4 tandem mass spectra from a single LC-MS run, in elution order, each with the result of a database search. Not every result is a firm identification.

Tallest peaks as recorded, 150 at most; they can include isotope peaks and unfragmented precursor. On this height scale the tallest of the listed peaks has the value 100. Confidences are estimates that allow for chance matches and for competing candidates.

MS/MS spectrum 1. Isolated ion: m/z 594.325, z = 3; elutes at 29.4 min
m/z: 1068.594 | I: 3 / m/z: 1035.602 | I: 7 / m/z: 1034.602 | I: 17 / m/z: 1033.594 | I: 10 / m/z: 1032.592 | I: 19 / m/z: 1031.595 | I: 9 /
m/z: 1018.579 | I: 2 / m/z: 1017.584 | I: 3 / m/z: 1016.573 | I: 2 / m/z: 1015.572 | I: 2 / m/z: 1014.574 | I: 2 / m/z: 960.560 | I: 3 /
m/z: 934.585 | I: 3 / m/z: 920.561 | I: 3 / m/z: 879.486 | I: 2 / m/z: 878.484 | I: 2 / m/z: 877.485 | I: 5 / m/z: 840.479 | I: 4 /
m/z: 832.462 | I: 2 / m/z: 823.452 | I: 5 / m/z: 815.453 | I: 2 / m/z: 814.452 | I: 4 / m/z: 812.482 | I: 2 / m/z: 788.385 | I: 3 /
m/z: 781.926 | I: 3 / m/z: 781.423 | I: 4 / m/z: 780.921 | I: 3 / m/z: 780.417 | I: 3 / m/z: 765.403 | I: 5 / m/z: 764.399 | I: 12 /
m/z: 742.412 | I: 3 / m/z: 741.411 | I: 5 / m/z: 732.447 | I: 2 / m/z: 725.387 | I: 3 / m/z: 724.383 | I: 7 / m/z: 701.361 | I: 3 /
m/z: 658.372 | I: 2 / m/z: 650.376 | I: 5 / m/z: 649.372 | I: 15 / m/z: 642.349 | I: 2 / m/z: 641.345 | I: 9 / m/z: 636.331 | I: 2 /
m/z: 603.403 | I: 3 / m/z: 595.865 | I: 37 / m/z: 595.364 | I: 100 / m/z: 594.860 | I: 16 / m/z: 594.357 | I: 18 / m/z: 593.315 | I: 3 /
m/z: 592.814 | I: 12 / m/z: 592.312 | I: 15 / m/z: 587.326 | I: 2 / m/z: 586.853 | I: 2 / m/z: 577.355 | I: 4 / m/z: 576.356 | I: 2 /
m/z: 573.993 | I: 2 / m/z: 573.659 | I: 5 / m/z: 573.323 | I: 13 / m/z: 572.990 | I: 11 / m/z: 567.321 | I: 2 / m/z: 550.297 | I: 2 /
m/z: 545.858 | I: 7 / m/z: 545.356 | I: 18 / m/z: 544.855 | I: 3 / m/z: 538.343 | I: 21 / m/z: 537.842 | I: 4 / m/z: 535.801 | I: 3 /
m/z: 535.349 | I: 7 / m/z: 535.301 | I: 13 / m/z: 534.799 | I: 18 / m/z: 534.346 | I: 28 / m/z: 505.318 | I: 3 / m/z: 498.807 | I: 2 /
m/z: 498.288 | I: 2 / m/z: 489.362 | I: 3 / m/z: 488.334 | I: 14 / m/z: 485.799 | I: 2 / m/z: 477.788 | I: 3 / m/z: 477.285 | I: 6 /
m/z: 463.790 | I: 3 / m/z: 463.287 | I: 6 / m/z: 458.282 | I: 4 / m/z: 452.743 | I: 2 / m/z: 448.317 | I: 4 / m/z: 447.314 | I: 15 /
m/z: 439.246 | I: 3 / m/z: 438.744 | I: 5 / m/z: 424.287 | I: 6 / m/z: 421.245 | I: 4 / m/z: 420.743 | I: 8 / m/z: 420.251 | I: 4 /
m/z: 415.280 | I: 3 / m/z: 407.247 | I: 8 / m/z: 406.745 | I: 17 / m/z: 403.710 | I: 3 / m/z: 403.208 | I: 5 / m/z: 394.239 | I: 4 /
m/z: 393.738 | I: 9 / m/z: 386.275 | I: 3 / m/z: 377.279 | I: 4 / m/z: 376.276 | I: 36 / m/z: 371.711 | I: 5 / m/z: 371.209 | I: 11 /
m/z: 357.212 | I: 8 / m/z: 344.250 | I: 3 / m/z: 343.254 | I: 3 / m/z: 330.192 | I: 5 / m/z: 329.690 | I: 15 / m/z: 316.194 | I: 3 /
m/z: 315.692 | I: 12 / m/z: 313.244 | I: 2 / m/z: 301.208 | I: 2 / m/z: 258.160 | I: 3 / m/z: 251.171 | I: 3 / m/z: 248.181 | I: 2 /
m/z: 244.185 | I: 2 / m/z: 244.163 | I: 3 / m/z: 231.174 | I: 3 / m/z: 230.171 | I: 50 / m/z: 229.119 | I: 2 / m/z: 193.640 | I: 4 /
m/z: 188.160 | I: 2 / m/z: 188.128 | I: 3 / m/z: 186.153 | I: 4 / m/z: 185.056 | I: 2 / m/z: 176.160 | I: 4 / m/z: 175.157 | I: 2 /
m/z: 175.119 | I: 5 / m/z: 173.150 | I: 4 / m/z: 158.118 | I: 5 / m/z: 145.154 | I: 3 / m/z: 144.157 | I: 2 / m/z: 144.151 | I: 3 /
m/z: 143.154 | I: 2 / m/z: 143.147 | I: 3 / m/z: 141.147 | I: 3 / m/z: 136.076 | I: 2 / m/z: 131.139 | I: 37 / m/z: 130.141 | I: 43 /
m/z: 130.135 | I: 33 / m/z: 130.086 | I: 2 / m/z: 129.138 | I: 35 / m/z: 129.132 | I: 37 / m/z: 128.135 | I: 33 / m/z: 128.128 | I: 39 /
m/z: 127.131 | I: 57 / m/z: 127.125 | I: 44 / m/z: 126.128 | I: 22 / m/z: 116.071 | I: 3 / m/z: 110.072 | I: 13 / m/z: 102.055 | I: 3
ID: (+229.16)-REE(+14.02)M(+15.99)VLDDSAK(+229.16)
ID confidence: 0.85
Other contenders: none of these (0.15)
Calculated monoisotopic mass: 1779.9442 Da
Source protein: Sarcoplasmic/endoplasmic reticulum calcium ATPase 1 (Atp2a1, Q8R429)
Peak assignments: 102.055 -> imm E, 126.128 -> reporter ion, 127.125 -> reporter ion, 127.131 -> reporter ion, 128.128 -> reporter ion, 128.135 -> reporter ion, 129.132 -> reporter ion, 129.138 -> reporter ion, 130.135 -> reporter ion, 130.141 -> reporter ion, 131.139 -> reporter ion, 193.640 -> b1^2, 230.171 -> cleaved tag, 231.174 -> cleaved tag isotope, 258.160 -> b2^2, 329.690 -> b3^2, 330.192 -> b3^2 isotope, 376.276 -> y1, 377.279 -> y1 isotope, 386.275 -> b1, 403.208 -> b4^2, 403.710 -> b4^2 isotope, 447.314 -> y2, 448.317 -> y2 isotope, 452.743 -> b5^2, 498.288 -> b2-NH3, 534.346 -> y3, 535.349 -> y3 isotope, 572.990 -> prec-CH4SO^3, 573.323 -> prec-CH4SO^3 isotope, 573.659 -> prec-CH4SO^3 2nd isotope, 573.993 -> prec-CH4SO^3 3rd isotope, 641.345 -> b3-NH3, 642.349 -> b3-NH3 isotope, 649.372 -> y4, 650.376 -> y4 isotope, 658.372 -> b3, 741.411 -> b4-CH4SO, 742.412 -> b4-CH4SO isotope, 764.399 -> y5, 765.403 -> y5 isotope, 788.385 -> b4-NH3, 840.479 -> b5-CH4SO, 877.485 -> y6, 878.484 -> y6 isotope, 879.486 -> y6 2nd isotope, 1068.594 -> b7-CH4SO

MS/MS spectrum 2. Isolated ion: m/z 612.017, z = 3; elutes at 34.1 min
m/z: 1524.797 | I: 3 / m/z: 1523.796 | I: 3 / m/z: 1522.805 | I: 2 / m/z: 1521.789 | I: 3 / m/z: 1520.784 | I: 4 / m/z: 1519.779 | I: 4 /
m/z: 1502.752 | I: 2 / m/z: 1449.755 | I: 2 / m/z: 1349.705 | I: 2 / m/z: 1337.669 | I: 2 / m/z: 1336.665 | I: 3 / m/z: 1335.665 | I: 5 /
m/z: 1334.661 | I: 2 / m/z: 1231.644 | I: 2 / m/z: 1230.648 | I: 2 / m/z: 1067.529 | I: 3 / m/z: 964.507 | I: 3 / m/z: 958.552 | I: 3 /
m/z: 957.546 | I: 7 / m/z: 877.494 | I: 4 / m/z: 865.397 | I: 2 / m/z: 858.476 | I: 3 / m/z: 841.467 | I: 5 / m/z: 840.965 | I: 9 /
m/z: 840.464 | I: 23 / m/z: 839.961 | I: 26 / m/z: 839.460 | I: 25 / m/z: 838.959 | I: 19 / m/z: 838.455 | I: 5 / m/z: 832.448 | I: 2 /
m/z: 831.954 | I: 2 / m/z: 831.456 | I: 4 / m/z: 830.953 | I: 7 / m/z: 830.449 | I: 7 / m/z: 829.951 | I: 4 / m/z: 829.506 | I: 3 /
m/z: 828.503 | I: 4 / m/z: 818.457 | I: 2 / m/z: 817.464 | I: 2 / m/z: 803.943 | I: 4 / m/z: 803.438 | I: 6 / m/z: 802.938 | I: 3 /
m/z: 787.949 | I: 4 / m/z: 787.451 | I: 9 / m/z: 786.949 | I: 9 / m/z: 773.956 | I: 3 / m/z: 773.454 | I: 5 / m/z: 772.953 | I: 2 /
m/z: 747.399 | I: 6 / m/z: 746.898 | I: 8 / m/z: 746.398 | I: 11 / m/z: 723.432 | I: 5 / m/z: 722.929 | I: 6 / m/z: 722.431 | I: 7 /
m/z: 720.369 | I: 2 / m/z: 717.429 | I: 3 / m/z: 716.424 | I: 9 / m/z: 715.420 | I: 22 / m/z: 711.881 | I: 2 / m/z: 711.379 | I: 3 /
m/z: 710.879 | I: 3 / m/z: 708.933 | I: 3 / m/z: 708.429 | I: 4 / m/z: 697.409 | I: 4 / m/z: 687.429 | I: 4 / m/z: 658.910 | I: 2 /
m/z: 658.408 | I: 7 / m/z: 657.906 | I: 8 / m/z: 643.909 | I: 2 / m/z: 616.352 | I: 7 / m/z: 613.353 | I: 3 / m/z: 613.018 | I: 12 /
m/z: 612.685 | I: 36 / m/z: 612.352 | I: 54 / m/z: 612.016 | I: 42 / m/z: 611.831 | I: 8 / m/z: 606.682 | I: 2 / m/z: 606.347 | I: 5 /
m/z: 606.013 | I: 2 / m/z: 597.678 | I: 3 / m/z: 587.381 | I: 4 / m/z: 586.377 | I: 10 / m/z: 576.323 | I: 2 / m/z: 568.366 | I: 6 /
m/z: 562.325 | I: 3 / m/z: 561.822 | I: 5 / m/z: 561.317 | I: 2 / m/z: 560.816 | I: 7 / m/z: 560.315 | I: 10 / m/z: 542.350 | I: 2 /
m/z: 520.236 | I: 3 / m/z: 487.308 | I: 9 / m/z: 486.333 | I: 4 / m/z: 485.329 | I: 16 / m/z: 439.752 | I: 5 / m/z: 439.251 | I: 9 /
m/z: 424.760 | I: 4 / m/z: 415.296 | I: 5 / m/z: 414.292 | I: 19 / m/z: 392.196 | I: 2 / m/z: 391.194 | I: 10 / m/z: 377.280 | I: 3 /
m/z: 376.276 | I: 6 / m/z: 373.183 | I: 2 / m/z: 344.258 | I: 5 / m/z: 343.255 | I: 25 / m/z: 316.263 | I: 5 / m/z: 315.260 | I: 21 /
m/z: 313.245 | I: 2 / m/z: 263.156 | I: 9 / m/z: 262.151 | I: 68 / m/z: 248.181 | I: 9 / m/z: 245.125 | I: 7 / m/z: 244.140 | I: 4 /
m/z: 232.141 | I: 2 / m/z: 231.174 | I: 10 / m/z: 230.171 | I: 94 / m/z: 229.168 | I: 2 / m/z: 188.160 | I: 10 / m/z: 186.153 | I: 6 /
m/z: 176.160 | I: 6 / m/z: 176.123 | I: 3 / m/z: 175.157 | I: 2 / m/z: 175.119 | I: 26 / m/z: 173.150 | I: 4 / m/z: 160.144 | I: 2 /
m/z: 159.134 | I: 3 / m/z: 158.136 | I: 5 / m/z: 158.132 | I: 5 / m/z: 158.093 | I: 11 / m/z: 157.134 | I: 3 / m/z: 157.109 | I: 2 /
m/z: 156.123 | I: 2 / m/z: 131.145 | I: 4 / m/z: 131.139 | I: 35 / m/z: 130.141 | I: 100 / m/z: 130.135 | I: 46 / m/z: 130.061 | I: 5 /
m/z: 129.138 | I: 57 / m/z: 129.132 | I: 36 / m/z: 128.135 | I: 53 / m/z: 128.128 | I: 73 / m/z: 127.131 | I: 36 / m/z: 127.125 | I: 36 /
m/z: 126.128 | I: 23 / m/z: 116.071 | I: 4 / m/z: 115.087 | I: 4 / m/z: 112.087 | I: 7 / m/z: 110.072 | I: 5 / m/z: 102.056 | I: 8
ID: (+229.16)-IAATELEK(+229.16)EESR
ID confidence: 0.99
Other contenders: none found
Calculated monoisotopic mass: 1833.0249 Da
Source protein: Troponin I, fast skeletal muscle (Tnni2, P13412)
Peak assignments: 102.056 -> imm E, 112.087 -> imm R-NH3, 126.128 -> reporter ion, 127.125 -> reporter ion, 127.131 -> reporter ion, 128.128 -> reporter ion, 128.135 -> reporter ion, 129.132 -> reporter ion, 129.138 -> reporter ion, 130.135 -> reporter ion, 130.141 -> reporter ion, 131.139 -> reporter ion, 131.145 -> reporter ion, 157.109 -> y1-H2O, 158.093 -> y1-NH3, 175.119 -> y1, 176.123 -> y1 isotope, 230.171 -> cleaved tag, 231.174 -> cleaved tag isotope, 244.140 -> y2-H2O, 245.125 -> y2-NH3, 262.151 -> y2, 263.156 -> y2 isotope, 315.260 -> a1, 316.263 -> a1 isotope, 343.255 -> b1, 344.258 -> b1 isotope, 373.183 -> y3-H2O, 391.194 -> y3, 392.196 -> y3 isotope, 414.292 -> b2, 415.296 -> b2 isotope, 439.251 -> y5^2, 439.752 -> y5^2 isotope, 485.329 -> b3, 486.333 -> b3 isotope, 487.308 -> internal EK(+229.16), 520.236 -> y4, 560.315 -> y7^2, 560.816 -> y7^2 isotope, 561.317 -> y7^2 2nd isotope, 568.366 -> b4-H2O, 586.377 -> b4, 587.381 -> b4 isotope, 606.013 -> prec-H2O^3, 606.347 -> prec-NH3^3, 606.682 -> prec-NH3^3 isotope, 612.016 -> prec^3, 612.352 -> prec^3 isotope, 612.685 -> prec^3 2nd isotope, 613.018 -> prec^3 3rd isotope, 616.352 -> internal EK(+229.16)E, 657.906 -> b8^2, 658.408 -> b8^2 isotope, 658.910 -> b8^2 2nd isotope, 687.429 -> a5, 697.409 -> b5-H2O, 710.879 -> y10^2, 711.379 -> y10^2 isotope, 711.881 -> y10^2 2nd isotope, 715.420 -> b5, 716.424 -> b5 isotope, 717.429 -> b5 2nd isotope, 722.431 -> b9^2, 722.929 -> b9^2 isotope, 723.432 -> b9^2 2nd isotope, 746.398 -> y11^2, 746.898 -> y11^2 isotope, 747.399 -> y11^2 2nd isotope, 786.949 -> b10^2, 787.451 -> b10^2 isotope, 787.949 -> b10^2 2nd isotope, 828.503 -> b6, 829.506 -> b6 isotope, 877.494 -> y5, 957.546 -> b7, 958.552 -> b7 isotope, 1230.648 -> y8-H2O, 1231.644 -> y8-H2O isotope, 1349.705 -> y9

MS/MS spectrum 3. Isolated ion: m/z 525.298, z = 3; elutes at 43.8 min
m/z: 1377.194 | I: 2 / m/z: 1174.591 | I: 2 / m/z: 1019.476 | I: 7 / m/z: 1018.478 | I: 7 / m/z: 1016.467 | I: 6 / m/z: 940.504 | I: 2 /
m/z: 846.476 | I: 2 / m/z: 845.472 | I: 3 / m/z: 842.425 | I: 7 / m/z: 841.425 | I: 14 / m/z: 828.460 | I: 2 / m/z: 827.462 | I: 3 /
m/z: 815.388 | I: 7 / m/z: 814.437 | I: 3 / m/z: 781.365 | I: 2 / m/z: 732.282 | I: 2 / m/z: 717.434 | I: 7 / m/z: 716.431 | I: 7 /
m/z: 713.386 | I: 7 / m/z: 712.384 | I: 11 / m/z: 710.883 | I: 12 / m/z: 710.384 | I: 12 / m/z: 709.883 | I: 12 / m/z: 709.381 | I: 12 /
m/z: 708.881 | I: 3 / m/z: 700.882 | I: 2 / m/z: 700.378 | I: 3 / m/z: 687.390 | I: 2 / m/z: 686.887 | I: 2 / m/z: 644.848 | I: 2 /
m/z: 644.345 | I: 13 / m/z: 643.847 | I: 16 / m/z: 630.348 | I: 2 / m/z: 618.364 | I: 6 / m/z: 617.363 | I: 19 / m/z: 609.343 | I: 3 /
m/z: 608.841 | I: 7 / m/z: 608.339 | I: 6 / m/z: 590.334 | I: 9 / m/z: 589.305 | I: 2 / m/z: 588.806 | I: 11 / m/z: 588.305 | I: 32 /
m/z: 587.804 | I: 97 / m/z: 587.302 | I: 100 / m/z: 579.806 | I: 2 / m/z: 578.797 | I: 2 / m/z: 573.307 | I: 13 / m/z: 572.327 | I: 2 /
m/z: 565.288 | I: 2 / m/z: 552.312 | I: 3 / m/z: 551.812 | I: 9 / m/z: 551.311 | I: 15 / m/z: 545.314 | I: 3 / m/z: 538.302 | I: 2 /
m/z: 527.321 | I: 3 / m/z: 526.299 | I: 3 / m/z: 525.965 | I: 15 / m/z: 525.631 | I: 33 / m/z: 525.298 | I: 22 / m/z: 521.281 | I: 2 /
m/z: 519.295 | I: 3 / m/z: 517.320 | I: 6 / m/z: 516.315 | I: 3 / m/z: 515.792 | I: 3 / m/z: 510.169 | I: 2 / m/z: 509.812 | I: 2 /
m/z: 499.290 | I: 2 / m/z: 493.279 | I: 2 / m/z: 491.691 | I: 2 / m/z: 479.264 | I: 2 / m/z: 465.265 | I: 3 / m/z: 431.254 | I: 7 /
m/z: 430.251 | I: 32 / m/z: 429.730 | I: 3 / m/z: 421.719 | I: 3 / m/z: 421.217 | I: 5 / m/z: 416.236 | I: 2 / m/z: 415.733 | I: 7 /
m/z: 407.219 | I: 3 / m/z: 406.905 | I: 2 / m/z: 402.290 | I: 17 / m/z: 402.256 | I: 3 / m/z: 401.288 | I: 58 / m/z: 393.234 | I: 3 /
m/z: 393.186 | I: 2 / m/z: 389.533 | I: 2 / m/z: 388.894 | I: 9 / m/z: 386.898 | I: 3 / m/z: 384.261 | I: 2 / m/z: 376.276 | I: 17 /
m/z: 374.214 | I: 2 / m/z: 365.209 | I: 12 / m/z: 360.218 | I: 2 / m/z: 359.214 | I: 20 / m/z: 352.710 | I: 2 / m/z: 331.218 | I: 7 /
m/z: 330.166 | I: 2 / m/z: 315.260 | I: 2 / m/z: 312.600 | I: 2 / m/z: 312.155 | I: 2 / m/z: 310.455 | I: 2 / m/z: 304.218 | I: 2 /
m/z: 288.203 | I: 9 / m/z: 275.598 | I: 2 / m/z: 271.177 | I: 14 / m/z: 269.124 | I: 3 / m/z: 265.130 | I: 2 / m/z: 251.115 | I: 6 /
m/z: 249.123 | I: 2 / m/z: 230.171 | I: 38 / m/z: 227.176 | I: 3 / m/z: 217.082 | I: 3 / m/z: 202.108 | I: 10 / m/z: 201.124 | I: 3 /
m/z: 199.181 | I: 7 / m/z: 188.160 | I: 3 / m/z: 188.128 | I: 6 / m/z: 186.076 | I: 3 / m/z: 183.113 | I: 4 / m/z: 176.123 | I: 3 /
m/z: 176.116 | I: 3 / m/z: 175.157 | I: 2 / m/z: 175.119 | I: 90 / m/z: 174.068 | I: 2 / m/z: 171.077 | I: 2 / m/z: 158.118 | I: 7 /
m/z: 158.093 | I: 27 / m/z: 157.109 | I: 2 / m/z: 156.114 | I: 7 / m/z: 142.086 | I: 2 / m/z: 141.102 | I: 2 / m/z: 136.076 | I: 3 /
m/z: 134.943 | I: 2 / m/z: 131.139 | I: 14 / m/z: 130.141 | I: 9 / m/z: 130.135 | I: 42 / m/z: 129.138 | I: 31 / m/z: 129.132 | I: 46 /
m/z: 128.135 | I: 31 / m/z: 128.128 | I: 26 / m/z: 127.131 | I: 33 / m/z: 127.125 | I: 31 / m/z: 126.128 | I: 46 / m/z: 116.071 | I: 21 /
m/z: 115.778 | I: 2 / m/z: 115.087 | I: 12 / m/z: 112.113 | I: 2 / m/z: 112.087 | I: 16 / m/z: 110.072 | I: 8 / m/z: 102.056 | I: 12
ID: (+229.16)-EAE(+14.02)REVTDLLR
ID confidence: 0.90
Other contenders: none found
Calculated monoisotopic mass: 1572.8674 Da
Source protein: Laminin subunit gamma-1 (Lamc1, P02468)
Peak assignments: 102.056 -> imm E, 112.087 -> imm R-NH3, 126.128 -> reporter ion, 127.125 -> reporter ion, 127.131 -> reporter ion, 128.128 -> reporter ion, 128.135 -> reporter ion, 129.132 -> reporter ion, 129.138 -> reporter ion, 130.135 -> reporter ion, 130.141 -> reporter ion, 131.139 -> reporter ion, 157.109 -> y1-H2O, 158.093 -> y1-NH3, 175.119 -> y1, 176.123 -> y1 isotope, 183.113 -> internal VT-H2O, 199.181 -> internal LL-CO, 201.124 -> internal VT, 217.082 -> internal TD, 227.176 -> internal LL, 230.171 -> cleaved tag, 271.177 -> y2-NH3, 288.203 -> y2, 312.155 -> internal EVT-H2O, 330.166 -> internal EVT, 331.218 -> a1, 359.214 -> b1, 360.218 -> b1 isotope, 365.209 -> b4^2, 384.261 -> y3-NH3, 401.288 -> y3, 402.256 -> a2, 402.290 -> y3 isotope, 421.217 -> b5-NH3^2, 421.719 -> b5-NH3^2 isotope, 429.730 -> b5^2, 430.251 -> b2, 431.254 -> b2 isotope, 479.264 -> b6^2, 499.290 -> y4-NH3, 516.315 -> y4, 519.295 -> prec-H2O^3, 525.298 -> prec^3, 525.631 -> prec^3 isotope, 525.965 -> prec^3 2nd isotope, 526.299 -> prec^3 3rd isotope, 545.314 -> a3, 573.307 -> b3, 587.302 -> b8^2, 587.804 -> b8^2 isotope, 588.305 -> b8^2 2nd isotope, 588.806 -> b8^2 3rd isotope, 608.339 -> y10^2, 608.841 -> y10^2 isotope, 609.343 -> y10^2 2nd isotope, 617.363 -> y5, 618.364 -> y5 isotope, 643.847 -> b9^2, 644.345 -> b9^2 isotope, 644.848 -> b9^2 2nd isotope, 712.384 -> b4-NH3, 713.386 -> b4-NH3 isotope, 716.431 -> y6, 827.462 -> y7-H2O, 828.460 -> y7-H2O isotope, 841.425 -> b5-NH3, 842.425 -> b5-NH3 isotope, 845.472 -> y7, 846.476 -> y7 isotope, 940.504 -> b6-NH3

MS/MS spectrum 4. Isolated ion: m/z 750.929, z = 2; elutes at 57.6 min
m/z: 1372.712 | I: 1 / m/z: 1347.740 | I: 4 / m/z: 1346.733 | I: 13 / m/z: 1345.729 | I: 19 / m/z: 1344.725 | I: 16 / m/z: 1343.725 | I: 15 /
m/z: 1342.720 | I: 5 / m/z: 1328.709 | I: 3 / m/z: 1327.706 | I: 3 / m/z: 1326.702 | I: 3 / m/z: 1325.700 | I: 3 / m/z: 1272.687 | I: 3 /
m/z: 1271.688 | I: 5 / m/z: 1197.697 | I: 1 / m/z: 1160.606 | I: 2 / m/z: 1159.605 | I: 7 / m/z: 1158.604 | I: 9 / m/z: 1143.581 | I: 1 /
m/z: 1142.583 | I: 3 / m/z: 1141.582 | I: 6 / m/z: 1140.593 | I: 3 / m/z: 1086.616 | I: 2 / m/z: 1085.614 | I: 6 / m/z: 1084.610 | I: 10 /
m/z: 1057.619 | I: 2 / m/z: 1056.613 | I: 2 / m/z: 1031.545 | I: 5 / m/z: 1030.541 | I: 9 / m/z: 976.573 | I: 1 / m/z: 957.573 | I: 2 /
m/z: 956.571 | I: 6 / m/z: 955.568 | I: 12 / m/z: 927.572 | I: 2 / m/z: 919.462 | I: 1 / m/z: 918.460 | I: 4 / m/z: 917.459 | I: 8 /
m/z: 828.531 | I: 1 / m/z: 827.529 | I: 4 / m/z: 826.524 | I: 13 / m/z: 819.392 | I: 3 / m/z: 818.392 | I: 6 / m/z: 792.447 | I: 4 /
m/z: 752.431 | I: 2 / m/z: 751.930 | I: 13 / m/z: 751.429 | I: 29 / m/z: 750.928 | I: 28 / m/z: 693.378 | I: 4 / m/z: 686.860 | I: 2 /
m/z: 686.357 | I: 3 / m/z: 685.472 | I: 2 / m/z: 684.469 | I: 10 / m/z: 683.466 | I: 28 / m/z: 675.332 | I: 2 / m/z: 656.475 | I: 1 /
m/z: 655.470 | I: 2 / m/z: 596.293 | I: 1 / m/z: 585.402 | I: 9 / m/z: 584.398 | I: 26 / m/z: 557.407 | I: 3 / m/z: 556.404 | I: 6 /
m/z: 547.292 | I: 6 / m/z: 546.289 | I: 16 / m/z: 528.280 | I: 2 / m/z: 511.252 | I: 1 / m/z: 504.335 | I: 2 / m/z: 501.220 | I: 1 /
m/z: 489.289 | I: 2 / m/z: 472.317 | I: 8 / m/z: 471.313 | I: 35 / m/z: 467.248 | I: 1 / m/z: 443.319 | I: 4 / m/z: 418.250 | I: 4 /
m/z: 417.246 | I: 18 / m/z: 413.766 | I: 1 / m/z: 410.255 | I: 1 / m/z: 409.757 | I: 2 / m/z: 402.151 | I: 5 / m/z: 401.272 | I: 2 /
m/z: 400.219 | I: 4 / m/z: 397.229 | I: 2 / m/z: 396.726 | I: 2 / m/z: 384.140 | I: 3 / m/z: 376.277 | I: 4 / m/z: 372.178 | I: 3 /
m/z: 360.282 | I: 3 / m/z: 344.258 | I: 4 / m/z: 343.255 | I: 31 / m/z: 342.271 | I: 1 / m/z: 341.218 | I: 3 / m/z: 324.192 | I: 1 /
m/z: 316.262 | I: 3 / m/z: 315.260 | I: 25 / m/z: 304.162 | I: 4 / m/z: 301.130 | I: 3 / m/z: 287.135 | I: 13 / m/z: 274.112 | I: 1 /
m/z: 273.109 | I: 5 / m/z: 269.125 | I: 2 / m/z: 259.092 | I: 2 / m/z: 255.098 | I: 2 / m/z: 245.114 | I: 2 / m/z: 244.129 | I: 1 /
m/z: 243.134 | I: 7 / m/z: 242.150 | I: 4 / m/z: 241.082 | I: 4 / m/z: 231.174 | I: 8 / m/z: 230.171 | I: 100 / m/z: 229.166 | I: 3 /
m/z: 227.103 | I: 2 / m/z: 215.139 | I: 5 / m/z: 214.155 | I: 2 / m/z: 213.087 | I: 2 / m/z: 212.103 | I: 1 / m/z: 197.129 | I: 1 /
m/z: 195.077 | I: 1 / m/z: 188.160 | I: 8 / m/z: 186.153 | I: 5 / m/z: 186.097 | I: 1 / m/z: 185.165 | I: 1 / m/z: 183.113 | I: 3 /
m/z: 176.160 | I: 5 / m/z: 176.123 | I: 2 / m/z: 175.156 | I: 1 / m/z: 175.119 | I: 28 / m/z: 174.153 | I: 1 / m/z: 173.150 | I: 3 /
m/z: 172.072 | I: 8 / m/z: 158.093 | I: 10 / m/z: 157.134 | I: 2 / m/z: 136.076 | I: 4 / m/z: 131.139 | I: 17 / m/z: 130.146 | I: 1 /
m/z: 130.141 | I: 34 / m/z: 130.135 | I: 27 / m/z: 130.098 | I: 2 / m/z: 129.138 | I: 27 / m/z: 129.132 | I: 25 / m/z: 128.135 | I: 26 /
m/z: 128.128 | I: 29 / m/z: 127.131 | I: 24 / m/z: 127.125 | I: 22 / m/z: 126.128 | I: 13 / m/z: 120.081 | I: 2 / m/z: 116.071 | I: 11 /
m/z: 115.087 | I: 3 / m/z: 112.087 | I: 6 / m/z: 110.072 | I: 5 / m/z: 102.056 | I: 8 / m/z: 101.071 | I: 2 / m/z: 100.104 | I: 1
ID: unknown

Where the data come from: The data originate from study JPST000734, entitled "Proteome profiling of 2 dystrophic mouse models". Sample from Mus musculus. Conditions of this sample: strain: C57BL/6 background; material: tibialis anterior muscle; health: mixed: healthy and Duchenne muscular dystrophy models; time: 16 weeks of age; multiplexed genotypes: wild type, mdx, mdx52 (3 mice each); fraction: IEF fraction 52. Proteolytic enzyme: trypsin. MS2 spectra: HCD, acquired on Q Exactive.